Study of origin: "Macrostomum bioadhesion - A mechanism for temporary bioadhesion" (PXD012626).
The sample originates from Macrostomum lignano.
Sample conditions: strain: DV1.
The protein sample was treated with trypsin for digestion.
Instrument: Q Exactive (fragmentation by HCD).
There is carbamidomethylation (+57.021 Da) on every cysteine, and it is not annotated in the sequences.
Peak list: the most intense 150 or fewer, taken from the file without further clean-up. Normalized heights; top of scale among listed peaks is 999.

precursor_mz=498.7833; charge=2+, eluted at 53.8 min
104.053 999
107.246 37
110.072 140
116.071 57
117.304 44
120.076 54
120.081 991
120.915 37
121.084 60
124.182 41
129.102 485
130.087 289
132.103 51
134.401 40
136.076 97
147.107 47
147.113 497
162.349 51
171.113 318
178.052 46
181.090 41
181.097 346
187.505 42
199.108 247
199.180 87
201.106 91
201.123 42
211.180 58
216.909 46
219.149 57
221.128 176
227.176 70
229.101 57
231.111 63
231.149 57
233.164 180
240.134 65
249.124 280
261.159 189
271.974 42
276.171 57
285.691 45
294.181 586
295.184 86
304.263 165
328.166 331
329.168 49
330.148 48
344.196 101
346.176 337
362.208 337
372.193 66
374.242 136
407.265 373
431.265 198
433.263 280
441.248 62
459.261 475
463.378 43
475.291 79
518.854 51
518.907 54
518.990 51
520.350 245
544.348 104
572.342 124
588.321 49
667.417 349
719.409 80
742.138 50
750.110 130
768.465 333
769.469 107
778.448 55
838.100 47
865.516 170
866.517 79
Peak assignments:
147.113: y1 +K
294.181: y2 +F
407.265: y3 +L
520.350: y4 +L
667.417: y5 +F
768.465: y6 +T
865.516: y7 +P
433.263: y7 2+
229.101: b2 +MP
330.148: b3 +T
129.102: y1-H2O
130.087: y1-NH3
276.171: y2-H2O
201.106: a2
171.113: PT-CO internal
181.097: PT-H2O internal
199.108: PT internal
199.180: LL-CO internal
221.128: TF-CO internal
227.176: LL internal
231.111: TF-H2O internal
233.164: FL-CO internal
249.124: TF internal
261.159: FL internal
328.166: PTF-H2O internal
344.196: TFL-H2O internal
346.176: PTF internal
362.208: TFL internal
374.242: FLL internal
459.261: PTFL internal
475.291: TFLL internal
572.342: PTFLL internal
719.409: PTFLLF internal
104.053: Imm-M
120.081: Imm-F
121.084: Imm-F iso1
295.184: y2 iso1
329.168: PTF-H2O internal iso1
769.469: y6 iso1
866.517: y7 iso1
Best match: MPTFLLFK, secure
Modified residues: none | Elemental formula: C50H77N9O10S | Theoretical neutral mass: 995.5514 Da | Intensity explained: 81% | Bond coverage: 7 of 7 | Specificity: one end was not made by the enzyme | Order taken from the database: none